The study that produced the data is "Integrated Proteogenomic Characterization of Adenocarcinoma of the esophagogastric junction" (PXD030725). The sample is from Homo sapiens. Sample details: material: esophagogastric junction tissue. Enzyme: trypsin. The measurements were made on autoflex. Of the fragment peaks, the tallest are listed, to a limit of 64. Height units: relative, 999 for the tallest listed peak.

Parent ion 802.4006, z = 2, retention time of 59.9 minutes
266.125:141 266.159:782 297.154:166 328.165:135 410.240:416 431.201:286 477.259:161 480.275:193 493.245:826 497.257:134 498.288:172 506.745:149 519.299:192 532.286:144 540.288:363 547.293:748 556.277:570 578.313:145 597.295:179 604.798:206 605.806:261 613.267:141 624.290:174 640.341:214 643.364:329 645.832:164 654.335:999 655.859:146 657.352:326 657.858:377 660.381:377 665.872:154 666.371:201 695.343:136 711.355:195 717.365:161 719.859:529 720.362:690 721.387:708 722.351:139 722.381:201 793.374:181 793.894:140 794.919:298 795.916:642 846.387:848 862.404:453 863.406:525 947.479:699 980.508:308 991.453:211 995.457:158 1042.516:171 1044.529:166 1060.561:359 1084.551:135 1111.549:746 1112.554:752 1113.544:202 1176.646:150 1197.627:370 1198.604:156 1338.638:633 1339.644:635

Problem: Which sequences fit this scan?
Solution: HKPFVSHFMPVMF
Probability correct: 99%

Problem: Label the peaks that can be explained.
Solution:
ion	m/z
b2	266.159
internal MPV	328.165
y4	493.245
b9^2+	556.277
b10^2+	604.798
y5	624.290
b11-NH3^2+	645.832
b11^2+	654.335
b12-NH3^2+	711.355
b12^2+	719.859
b12^2+ isotope	720.362
parent-NH3^2+	793.894
b8	980.508
y8	995.457
b9	1111.549
b9 isotope	1112.554
y11	1338.638
y11 isotope	1339.644

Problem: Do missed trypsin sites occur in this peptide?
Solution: None.